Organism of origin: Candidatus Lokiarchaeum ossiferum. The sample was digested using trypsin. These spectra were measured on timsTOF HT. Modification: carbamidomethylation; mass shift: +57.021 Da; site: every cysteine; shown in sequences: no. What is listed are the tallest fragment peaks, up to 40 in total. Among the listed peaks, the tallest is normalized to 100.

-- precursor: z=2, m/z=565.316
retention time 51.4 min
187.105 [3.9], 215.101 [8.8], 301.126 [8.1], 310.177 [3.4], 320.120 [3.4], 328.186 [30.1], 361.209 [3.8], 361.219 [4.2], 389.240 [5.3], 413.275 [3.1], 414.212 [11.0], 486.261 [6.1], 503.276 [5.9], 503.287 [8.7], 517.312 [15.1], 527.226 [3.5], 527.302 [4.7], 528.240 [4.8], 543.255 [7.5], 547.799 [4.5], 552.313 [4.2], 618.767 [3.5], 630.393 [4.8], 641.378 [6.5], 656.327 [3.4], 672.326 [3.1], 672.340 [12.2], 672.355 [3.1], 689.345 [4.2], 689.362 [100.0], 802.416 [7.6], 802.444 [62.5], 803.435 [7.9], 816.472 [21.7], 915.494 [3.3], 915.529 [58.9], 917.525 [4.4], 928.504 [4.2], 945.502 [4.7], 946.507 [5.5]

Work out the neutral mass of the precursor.
That works out to 1128.617 Da: (m/z − 1.00728) × 2.

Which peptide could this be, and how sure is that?
DVLIWNIEK - 99%

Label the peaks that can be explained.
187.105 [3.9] a2, 215.101 [8.8] b2, 301.126 [8.1] n/a, 310.177 [3.4] b3-H2O, 320.120 [3.4] n/a, 328.186 [30.1] b3, 361.209 [3.8] n/a, 361.219 [4.2] n/a, 389.240 [5.3] y3, 413.275 [3.1] n/a, 414.212 [11.0] internal IWN, 486.261 [6.1] y4-NH3, 503.276 [5.9] n/a, 503.287 [8.7] y4, 517.312 [15.1] n/a, 527.226 [3.5] n/a, 527.302 [4.7] n/a, 528.240 [4.8] n/a, 543.255 [7.5] internal WNIE, 547.799 [4.5] n/a, 552.313 [4.2] n/a, 618.767 [3.5] n/a, 630.393 [4.8] n/a, 641.378 [6.5] n/a, 656.327 [3.4] n/a, 672.326 [3.1] n/a, 672.340 [12.2] y5-NH3, 672.355 [3.1] n/a, 689.345 [4.2] n/a, 689.362 [100.0] y5, 802.416 [7.6] n/a, 802.444 [62.5] y6, 803.435 [7.9] n/a, 816.472 [21.7] n/a, 915.494 [3.3] n/a, 915.529 [58.9] y7, 917.525 [4.4] n/a, 928.504 [4.2] n/a, 945.502 [4.7] n/a, 946.507 [5.5] n/a

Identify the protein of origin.
DUF11 domain-containing protein (NEF87_004105, A0ABY6HWE5), residues 727 to 735.